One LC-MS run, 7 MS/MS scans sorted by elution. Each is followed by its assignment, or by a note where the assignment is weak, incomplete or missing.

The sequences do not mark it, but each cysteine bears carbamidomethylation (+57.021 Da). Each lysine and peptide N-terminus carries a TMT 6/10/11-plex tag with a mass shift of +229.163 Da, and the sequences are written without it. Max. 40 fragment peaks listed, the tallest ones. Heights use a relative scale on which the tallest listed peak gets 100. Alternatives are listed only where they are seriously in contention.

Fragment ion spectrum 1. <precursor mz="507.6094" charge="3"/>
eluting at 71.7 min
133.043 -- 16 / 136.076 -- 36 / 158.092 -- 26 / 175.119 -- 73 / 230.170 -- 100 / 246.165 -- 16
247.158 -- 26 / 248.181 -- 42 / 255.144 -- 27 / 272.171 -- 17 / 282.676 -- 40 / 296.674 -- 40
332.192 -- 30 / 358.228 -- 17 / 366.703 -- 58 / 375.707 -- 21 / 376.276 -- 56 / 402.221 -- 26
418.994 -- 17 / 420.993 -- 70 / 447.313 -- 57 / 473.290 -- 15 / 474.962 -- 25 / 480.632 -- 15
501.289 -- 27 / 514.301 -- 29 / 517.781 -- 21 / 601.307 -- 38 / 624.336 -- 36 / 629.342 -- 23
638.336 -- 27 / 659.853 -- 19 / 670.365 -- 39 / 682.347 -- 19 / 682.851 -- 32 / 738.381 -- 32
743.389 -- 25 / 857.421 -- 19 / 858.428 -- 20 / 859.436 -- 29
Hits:
#1 AGYSQR[Dimethyl]GGPGSAR	outside chance, 35%
#2 something unlisted	favoured, 65%
Labelled peaks:
133.043 -- 16 <?> / 136.076 -- 36 <imm Y> / 158.092 -- 26 <y1-17> / 175.119 -- 73 <y1> / 230.170 -- 100 <cleaved tag> / 246.165 -- 16 <?>
247.158 -- 26 <?> / 248.181 -- 42 <?> / 255.144 -- 27 <?> / 272.171 -- 17 <?> / 282.676 -- 40 <?> / 296.674 -- 40 <?>
332.192 -- 30 <?> / 358.228 -- 17 <b2> / 366.703 -- 58 <?> / 375.707 -- 21 <?> / 376.276 -- 56 <?> / 402.221 -- 26 <?>
418.994 -- 17 <?> / 420.993 -- 70 <?> / 447.313 -- 57 <?> / 473.290 -- 15 <?> / 474.962 -- 25 <?> / 480.632 -- 15 <?>
501.289 -- 27 <?> / 514.301 -- 29 <?> / 517.781 -- 21 <b8^2+> / 601.307 -- 38 <y7> / 624.336 -- 36 <?> / 629.342 -- 23 <b11-18^2+>
638.336 -- 27 <b11^2+> / 659.853 -- 19 <?> / 670.365 -- 39 <?> / 682.347 -- 19 <?> / 682.851 -- 32 <?> / 738.381 -- 32 <?>
743.389 -- 25 <?> / 857.421 -- 19 <?> / 858.428 -- 20 <?> / 859.436 -- 29 <?>

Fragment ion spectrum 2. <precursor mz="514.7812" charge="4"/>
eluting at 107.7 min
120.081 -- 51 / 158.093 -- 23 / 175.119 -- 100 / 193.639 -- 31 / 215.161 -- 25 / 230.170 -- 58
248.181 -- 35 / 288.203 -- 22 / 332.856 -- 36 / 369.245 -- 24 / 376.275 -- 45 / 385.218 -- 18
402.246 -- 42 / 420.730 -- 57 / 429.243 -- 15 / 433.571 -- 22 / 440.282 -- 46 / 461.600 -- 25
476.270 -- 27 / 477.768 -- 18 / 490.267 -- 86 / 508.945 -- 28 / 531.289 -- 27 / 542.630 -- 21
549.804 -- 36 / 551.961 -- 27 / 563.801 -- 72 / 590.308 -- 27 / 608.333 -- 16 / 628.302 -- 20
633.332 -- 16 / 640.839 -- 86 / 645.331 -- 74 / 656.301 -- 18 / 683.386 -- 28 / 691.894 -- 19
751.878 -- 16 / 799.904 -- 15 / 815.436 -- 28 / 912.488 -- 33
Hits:
#1 RAPGNDRFPGLNENLR isolated at M+1	secure, 99%
Labelled peaks:
120.081 -- 51 <imm F> / 158.093 -- 23 <y1-17> / 175.119 -- 100 <y1> / 193.639 -- 31 <b1^2+> / 215.161 -- 25 <?> / 230.170 -- 58 <cleaved tag>
248.181 -- 35 <?> / 288.203 -- 22 <y2> / 332.856 -- 36 <b7^3+> / 369.245 -- 24 <?> / 376.275 -- 45 <?> / 385.218 -- 18 <y3-17>
402.246 -- 42 <y3> / 420.730 -- 57 <b6^2+> / 429.243 -- 15 <?> / 433.571 -- 22 <?> / 440.282 -- 46 <b2-17> / 461.600 -- 25 <?>
476.270 -- 27 <?> / 477.768 -- 18 <?> / 490.267 -- 86 <b7-17^2+> / 508.945 -- 28 <b12^3+> / 531.289 -- 27 <y4> / 542.630 -- 21 <?>
549.804 -- 36 <?> / 551.961 -- 27 <b13^3+> / 563.801 -- 72 <b8-17^2+> / 590.308 -- 27 <?> / 608.333 -- 16 <y10^2+> / 628.302 -- 20 <y5-17>
633.332 -- 16 <?> / 640.839 -- 86 <b10-17^2+> / 645.331 -- 74 <y5> / 656.301 -- 18 <?> / 683.386 -- 28 <?> / 691.894 -- 19 <?>
751.878 -- 16 <?> / 799.904 -- 15 <y14^2+> / 815.436 -- 28 <y7> / 912.488 -- 33 <y8>

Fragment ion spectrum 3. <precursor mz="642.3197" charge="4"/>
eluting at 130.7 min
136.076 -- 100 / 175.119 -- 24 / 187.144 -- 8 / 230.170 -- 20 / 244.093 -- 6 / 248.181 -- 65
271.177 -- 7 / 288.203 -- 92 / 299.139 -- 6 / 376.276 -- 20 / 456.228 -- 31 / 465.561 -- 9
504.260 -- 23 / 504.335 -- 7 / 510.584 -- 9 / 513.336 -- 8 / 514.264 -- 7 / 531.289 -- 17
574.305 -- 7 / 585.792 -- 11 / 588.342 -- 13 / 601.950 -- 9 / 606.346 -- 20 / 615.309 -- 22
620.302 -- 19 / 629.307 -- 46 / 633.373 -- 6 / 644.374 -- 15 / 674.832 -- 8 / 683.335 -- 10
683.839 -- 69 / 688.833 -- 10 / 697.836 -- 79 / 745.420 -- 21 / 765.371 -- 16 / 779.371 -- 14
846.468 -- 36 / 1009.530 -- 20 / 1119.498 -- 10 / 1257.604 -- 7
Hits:
#1 Q[Ammonia-loss]GPGPSRDYSHYYTTIQDLR	favoured, 65%
#2 something unlisted	outside chance, 35%
Labelled peaks:
136.076 -- 100 <imm Y> / 175.119 -- 24 <y1> / 187.144 -- 8 <?> / 230.170 -- 20 <cleaved tag> / 244.093 -- 6 <internal QD> / 248.181 -- 65 <?>
271.177 -- 7 <y2-17> / 288.203 -- 92 <y2> / 299.139 -- 6 <?> / 376.276 -- 20 <?> / 456.228 -- 31 <?> / 465.561 -- 9 <b11^3+>
504.260 -- 23 <b8^2+> / 504.335 -- 7 <?> / 510.584 -- 9 <?> / 513.336 -- 8 <?> / 514.264 -- 7 <y4-17> / 531.289 -- 17 <y4>
574.305 -- 7 <?> / 585.792 -- 11 <b9^2+> / 588.342 -- 13 <?> / 601.950 -- 9 <?> / 606.346 -- 20 <?> / 615.309 -- 22 <?>
620.302 -- 19 <b10-18^2+> / 629.307 -- 46 <b10^2+> / 633.373 -- 6 <?> / 644.374 -- 15 <y5> / 674.832 -- 8 <?> / 683.335 -- 10 <?>
683.839 -- 69 <?> / 688.833 -- 10 <b11-18^2+> / 697.836 -- 79 <b11^2+> / 745.420 -- 21 <y6> / 765.371 -- 16 <?> / 779.371 -- 14 <b12^2+>
846.468 -- 36 <y7> / 1009.530 -- 20 <y8> / 1119.498 -- 10 <?> / 1257.604 -- 7 <b10>

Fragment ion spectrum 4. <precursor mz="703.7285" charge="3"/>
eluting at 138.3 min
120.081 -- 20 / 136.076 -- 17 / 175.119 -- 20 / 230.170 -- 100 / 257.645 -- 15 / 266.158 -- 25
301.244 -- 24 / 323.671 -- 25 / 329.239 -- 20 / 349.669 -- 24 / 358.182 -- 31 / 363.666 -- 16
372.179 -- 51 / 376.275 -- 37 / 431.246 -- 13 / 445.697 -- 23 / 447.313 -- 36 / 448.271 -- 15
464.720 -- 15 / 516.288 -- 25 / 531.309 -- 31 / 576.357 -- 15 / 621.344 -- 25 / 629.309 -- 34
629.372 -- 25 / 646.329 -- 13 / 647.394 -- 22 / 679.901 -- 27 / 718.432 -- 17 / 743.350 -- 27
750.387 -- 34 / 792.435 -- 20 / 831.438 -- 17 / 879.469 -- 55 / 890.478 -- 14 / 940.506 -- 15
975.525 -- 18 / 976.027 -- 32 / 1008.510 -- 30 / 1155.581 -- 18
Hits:
#1 VYEELRATGAAAAEAK isolated at M+1	secure, 99%
Labelled peaks:
120.081 -- 20 <?> / 136.076 -- 17 <imm Y> / 175.119 -- 20 <?> / 230.170 -- 100 <cleaved tag> / 257.645 -- 15 <?> / 266.158 -- 25 <?>
301.244 -- 24 <a1> / 323.671 -- 25 <?> / 329.239 -- 20 <b1> / 349.669 -- 24 <?> / 358.182 -- 31 <?> / 363.666 -- 16 <?>
372.179 -- 51 <internal EEL> / 376.275 -- 37 <y1> / 431.246 -- 13 <?> / 445.697 -- 23 <?> / 447.313 -- 36 <y2> / 448.271 -- 15 <?>
464.720 -- 15 <?> / 516.288 -- 25 <?> / 531.309 -- 31 <?> / 576.357 -- 15 <y3> / 621.344 -- 25 <b3> / 629.309 -- 34 <?>
629.372 -- 25 <?> / 646.329 -- 13 <?> / 647.394 -- 22 <y4> / 679.901 -- 27 <y12^2+> / 718.432 -- 17 <y5> / 743.350 -- 27 <?>
750.387 -- 34 <b4> / 792.435 -- 20 <?> / 831.438 -- 17 <b14^2+> / 879.469 -- 55 <?> / 890.478 -- 14 <y15^2+> / 940.506 -- 15 <?>
975.525 -- 18 <?> / 976.027 -- 32 <?> / 1008.510 -- 30 <?> / 1155.581 -- 18 <?>

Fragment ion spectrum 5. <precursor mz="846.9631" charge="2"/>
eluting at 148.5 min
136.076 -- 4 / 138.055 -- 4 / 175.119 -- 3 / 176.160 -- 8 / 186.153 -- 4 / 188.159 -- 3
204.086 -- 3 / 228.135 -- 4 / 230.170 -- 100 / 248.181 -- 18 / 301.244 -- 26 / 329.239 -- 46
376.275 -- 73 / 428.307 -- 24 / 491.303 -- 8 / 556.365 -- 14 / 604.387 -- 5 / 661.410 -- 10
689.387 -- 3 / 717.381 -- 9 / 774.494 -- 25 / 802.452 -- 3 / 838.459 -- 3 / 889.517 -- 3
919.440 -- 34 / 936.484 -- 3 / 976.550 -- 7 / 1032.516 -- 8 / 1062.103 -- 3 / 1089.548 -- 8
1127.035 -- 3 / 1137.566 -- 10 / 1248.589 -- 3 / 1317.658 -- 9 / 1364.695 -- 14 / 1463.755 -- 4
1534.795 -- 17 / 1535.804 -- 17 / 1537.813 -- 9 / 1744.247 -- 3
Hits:
#1 VVQ[Deamidated]CSDLGLDK	favoured, 70%
#2 something unlisted	outside chance, 30%
Labelled peaks:
136.076 -- 4 <?> / 138.055 -- 4 <?> / 175.119 -- 3 <?> / 176.160 -- 8 <?> / 186.153 -- 4 <?> / 188.159 -- 3 <?>
204.086 -- 3 <?> / 228.135 -- 4 <?> / 230.170 -- 100 <cleaved tag> / 248.181 -- 18 <?> / 301.244 -- 26 <a1> / 329.239 -- 46 <b1>
376.275 -- 73 <y1> / 428.307 -- 24 <b2> / 491.303 -- 8 <y2> / 556.365 -- 14 <?> / 604.387 -- 5 <y3> / 661.410 -- 10 <y4>
689.387 -- 3 <a4> / 717.381 -- 9 <b4> / 774.494 -- 25 <y5> / 802.452 -- 3 <?> / 838.459 -- 3 <prec-17^2+> / 889.517 -- 3 <y6>
919.440 -- 34 <b6> / 936.484 -- 3 <?> / 976.550 -- 7 <y7> / 1032.516 -- 8 <b7> / 1062.103 -- 3 <?> / 1089.548 -- 8 <b8>
1127.035 -- 3 <?> / 1137.566 -- 10 <?> / 1248.589 -- 3 <y9-17> / 1317.658 -- 9 <b10> / 1364.695 -- 14 <y10> / 1463.755 -- 4 <?>
1534.795 -- 17 <?> / 1535.804 -- 17 <?> / 1537.813 -- 9 <?> / 1744.247 -- 3 <?>

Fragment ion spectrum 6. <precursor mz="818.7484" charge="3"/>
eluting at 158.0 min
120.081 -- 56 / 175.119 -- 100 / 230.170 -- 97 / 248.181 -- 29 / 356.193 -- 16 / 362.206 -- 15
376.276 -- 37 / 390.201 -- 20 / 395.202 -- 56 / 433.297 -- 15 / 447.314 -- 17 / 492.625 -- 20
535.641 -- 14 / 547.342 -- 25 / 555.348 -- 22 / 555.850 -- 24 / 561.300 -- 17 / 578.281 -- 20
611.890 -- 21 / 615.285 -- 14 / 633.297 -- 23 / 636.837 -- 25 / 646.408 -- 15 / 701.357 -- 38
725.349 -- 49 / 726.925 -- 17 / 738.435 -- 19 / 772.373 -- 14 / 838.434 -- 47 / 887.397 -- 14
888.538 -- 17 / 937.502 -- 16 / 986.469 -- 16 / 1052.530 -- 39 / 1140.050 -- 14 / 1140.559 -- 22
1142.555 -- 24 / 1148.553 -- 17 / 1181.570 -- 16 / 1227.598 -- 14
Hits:
#1 CTSFLVDELGVVDRSQAGDR isolated at M+1	secure, 99%
Labelled peaks:
120.081 -- 56 <imm F> / 175.119 -- 100 <y1> / 230.170 -- 97 <cleaved tag> / 248.181 -- 29 <?> / 356.193 -- 16 <?> / 362.206 -- 15 <a1>
376.276 -- 37 <?> / 390.201 -- 20 <b1> / 395.202 -- 56 <y7^2+> / 433.297 -- 15 <?> / 447.314 -- 17 <?> / 492.625 -- 20 <?>
535.641 -- 14 <?> / 547.342 -- 25 <?> / 555.348 -- 22 <?> / 555.850 -- 24 <?> / 561.300 -- 17 <?> / 578.281 -- 20 <b3>
611.890 -- 21 <?> / 615.285 -- 14 <y6-18> / 633.297 -- 23 <y6> / 636.837 -- 25 <y12^2+> / 646.408 -- 15 <?> / 701.357 -- 38 <y13^2+>
725.349 -- 49 <b4> / 726.925 -- 17 <?> / 738.435 -- 19 <?> / 772.373 -- 14 <y7-17> / 838.434 -- 47 <b5> / 887.397 -- 14 <y8-17>
888.538 -- 17 <?> / 937.502 -- 16 <b6> / 986.469 -- 16 <y9-17> / 1052.530 -- 39 <b7> / 1140.050 -- 14 <?> / 1140.559 -- 22 <?>
1142.555 -- 24 <y11-17> / 1148.553 -- 17 <?> / 1181.570 -- 16 <b8> / 1227.598 -- 14 <?>

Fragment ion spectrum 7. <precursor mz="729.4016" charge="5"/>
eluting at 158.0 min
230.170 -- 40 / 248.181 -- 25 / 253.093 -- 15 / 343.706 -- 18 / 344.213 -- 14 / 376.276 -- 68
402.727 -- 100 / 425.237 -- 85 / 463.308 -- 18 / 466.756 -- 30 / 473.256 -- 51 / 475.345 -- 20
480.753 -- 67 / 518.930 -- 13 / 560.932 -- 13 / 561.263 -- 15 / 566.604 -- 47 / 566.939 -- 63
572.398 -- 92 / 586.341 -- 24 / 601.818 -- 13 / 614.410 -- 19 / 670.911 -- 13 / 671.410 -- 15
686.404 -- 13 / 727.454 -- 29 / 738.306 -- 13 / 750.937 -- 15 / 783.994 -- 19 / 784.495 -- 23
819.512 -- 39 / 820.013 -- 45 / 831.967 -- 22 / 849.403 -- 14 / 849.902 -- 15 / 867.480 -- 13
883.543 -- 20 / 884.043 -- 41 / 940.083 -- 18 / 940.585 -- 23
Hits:
#1 NELM[Oxidation]YQLEQDHDLQAILQERELLPVK isolated at M+3	probable, 85%
#2 something unlisted	outside chance, 15%
Labelled peaks:
230.170 -- 40 <cleaved tag> / 248.181 -- 25 <?> / 253.093 -- 15 <?> / 343.706 -- 18 <?> / 344.213 -- 14 <b1> / 376.276 -- 68 <y1>
402.727 -- 100 <?> / 425.237 -- 85 <?> / 463.308 -- 18 <?> / 466.756 -- 30 <?> / 473.256 -- 51 <b2> / 475.345 -- 20 <y2>
480.753 -- 67 <?> / 518.930 -- 13 <?> / 560.932 -- 13 <?> / 561.263 -- 15 <?> / 566.604 -- 47 <?> / 566.939 -- 63 <?>
572.398 -- 92 <y3> / 586.341 -- 24 <b3> / 601.818 -- 13 <?> / 614.410 -- 19 <?> / 670.911 -- 13 <y9^2+> / 671.410 -- 15 <y9^2+ iso1>
686.404 -- 13 <?> / 727.454 -- 29 <y10^2+> / 738.306 -- 13 <?> / 750.937 -- 15 <?> / 783.994 -- 19 <y11^2+> / 784.495 -- 23 <y11^2+ iso1>
819.512 -- 39 <y12^2+> / 820.013 -- 45 <y12^2+ iso1> / 831.967 -- 22 <?> / 849.403 -- 14 <?> / 849.902 -- 15 <?> / 867.480 -- 13 <?>
883.543 -- 20 <y13^2+> / 884.043 -- 41 <y13^2+ iso1> / 940.083 -- 18 <y14^2+> / 940.585 -- 23 <y14^2+ iso1>

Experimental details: The sample originates from Homo sapiens. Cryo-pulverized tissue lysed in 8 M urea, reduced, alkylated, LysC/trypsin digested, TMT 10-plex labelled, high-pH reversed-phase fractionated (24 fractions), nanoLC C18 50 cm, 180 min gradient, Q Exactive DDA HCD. Sample details: material: lung tissue; clinical group: never-smoker lung adenocarcinoma without EGFR or ALK alteration; extract: tryptic peptides, high-pH reversed-phase fraction, global proteome; fraction: 11. Protein cleavage by trypsin. The mass spectrometer used was Q Exactive, with HCD as the fragmentation method.